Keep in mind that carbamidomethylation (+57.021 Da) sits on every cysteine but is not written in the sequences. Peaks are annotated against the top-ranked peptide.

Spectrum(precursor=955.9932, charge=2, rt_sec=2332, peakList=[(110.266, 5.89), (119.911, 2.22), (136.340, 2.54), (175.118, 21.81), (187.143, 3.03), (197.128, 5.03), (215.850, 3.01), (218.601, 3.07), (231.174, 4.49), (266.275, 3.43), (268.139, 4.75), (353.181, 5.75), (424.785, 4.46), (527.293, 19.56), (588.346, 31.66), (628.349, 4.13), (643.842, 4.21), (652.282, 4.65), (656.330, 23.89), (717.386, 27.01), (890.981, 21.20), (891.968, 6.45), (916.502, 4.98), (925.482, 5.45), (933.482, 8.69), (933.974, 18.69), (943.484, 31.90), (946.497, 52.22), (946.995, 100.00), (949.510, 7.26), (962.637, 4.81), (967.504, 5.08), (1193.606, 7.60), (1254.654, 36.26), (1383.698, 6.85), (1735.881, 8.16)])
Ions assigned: 175.118 y1 +R; 588.346 y5; 717.386 y6 +E; 943.484 y8 +PE; 1254.654 y11 +PLT; 1383.698 y12 +E; 890.981 y15++ +LQR; 527.293 b4; 656.330 b5 +E; 967.504 b8 +PLT; 1193.606 b10 +PE; 1735.881 b15; 925.482 y8-H2O; 353.181 b3-H2O; 949.510 b8-H2O; 946.497 precursor-H2O++; 946.995 precursor-NH3++
Peptide call: ELQREPLTPEEVQSVR as its M+1 isotope (prob. 90%)
PTMs: none
Chemical formula: C81H136N24O29
Monoisotopic mass: 1908.9905 Da
Intensity explained: 81%
Bond coverage: 7 of 15
From protein: Anamorsin (CIAPIN1, Q6FI81)
Species: Homo sapiens
Neutral mass: 1909.972 Da (M+1 peak)
Stretches of unproven order: L2-R4, P6-T8, P9-E10, V12-V15

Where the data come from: The sample was taken from Homo sapiens. Digestion enzyme: trypsin. Fragmentation technique: HCD.